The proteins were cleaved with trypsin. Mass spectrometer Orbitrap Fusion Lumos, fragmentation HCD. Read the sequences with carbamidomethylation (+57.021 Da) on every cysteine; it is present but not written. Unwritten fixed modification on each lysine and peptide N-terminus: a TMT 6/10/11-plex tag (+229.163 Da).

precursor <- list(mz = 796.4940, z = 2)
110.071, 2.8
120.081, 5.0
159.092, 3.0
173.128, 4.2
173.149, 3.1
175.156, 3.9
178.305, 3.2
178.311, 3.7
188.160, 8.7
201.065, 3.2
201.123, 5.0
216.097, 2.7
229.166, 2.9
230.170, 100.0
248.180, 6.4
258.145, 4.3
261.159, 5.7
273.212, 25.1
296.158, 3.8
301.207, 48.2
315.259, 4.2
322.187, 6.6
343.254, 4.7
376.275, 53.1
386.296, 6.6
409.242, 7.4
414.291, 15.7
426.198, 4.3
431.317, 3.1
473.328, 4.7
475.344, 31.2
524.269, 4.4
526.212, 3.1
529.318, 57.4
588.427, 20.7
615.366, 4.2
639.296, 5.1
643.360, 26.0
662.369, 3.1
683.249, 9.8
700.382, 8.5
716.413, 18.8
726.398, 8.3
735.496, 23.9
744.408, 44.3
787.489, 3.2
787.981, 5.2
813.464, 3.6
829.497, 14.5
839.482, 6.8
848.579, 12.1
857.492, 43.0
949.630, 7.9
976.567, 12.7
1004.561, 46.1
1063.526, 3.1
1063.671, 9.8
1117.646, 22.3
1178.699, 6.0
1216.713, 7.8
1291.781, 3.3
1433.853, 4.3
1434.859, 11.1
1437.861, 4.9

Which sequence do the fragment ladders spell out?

The precursor ion (m/z 796.4940, charge 2+) has a neutral mass of 1590.973 Da.

y series, read from the C-terminus, beginning at water plus a proton (19.018):
y1 376.275: +357.257 = K(+229.16)
y2 475.344: +99.069 = V
y3 588.427: +113.083 = L/I
y4 735.496: +147.069 = F
y5 848.579: +113.083 = L/I
y6 949.630: +101.051 = T
y7 1063.671: +114.041 = N
y8 1178.699: +115.028 = D
y9 1291.781: +113.082 = L/I
Taking the last y ion from MH+ leaves 300.20 = A with the terminal +229.16

Here is the b series, read from the N-terminus and starting from a proton (1.007):
b1 301.207: +300.200 = A with the terminal +229.16
b2 414.291: +113.084 = L/I
b3 529.318: +115.027 = D
b4 643.360: +114.042 = N
b5 744.408: +101.048 = T
b6 857.492: +113.084 = L/I
b7 1004.561: +147.069 = F
b8 1117.646: +113.085 = L/I
b9 1216.713: +99.067 = V
Final b -> MH+ less water: 357.26 = K(+229.16)

Peptide: ALDNTLFLVK | calculated mass: 1590.975 Da. These steps cannot tell L from I.

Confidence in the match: very high
Fragment annotation:
* 376.275 = y1
* 475.344 = y2
* 588.427 = y3
* 735.496 = y4
* 848.579 = y5
* 949.630 = y6
* 1063.671 = y7
* 1178.699 = y8
* 1291.781 = y9
* 301.207 = b1
* 414.291 = b2
* 529.318 = b3
* 643.360 = b4
* 744.408 = b5
* 857.492 = b6
* 1004.561 = b7
* 1117.646 = b8
* 1216.713 = b9
* 726.398 = b5-H2O
* 839.482 = b6-H2O
* 273.212 = a1
* 386.296 = a2
* 615.366 = a4
* 716.413 = a5
* 829.497 = a6
* 976.567 = a7
* 787.489 = prec-H2O²⁺
* 787.981 = prec-NH3²⁺
* 216.097 = int. NT
* 261.159 = int. LF
* 120.081 = imm(F)
* 230.170 = tag ion